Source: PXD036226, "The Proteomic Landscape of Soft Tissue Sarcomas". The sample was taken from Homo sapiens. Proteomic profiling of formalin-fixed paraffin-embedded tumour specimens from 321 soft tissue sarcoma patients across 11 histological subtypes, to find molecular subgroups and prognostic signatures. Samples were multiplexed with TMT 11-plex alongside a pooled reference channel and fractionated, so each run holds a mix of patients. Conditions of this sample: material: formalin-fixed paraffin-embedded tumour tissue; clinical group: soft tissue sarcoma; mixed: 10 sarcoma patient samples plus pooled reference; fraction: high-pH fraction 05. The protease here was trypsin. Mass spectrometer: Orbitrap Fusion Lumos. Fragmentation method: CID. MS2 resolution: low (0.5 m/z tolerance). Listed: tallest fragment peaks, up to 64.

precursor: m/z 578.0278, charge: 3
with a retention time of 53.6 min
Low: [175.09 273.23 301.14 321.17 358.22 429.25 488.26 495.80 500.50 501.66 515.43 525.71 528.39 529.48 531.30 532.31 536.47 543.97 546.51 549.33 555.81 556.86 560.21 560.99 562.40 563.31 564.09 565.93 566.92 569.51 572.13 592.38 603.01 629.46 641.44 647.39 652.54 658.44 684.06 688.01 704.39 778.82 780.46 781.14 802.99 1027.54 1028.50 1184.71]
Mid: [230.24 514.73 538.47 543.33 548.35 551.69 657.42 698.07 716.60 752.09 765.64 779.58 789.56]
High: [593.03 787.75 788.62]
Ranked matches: {"(tmt)-AGAVE(me)K(tmt)GVPLYR": "90%"}
Molecular formula: C74[13C]8H136N18[15N]2O20
Calculated monoisotopic mass: 1731.0449 Da
Explained intensity: 39%
Cleavages seen: 10 of 11
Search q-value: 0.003
Residues the ladder does not order: E5-K6
Fragment annotation: b(8) 2+ at 593.03 | b(11) 2+ at 779.58 | b(10) 2+ at 698.07 | b(7) 2+ at 543.33 | y(11) 2+ at 716.60 | y(4) at 548.35 | b(6) 2+ at 514.73 | y(7) 2+ or y(4)-NH3 at 531.30 | precursor-H2O 3+ at 572.13 | b(4) at 528.39 | y(9) 2+ at 652.54 | b(9) 2+ at 641.44 | b(3) at 429.25 | y(1) at 175.09 | y(6) at 704.39 | y(8) 2+ at 603.01 | y(10) 2+ at 688.01 | y(2)-NH3 at 321.17 | b(1) at 301.14 | b(4) isotope at 529.48 | y(4) isotope at 549.33 | y(5)-H2O at 629.46 | y(5) at 647.39 | b(8) at 1184.71 | b(2) at 358.22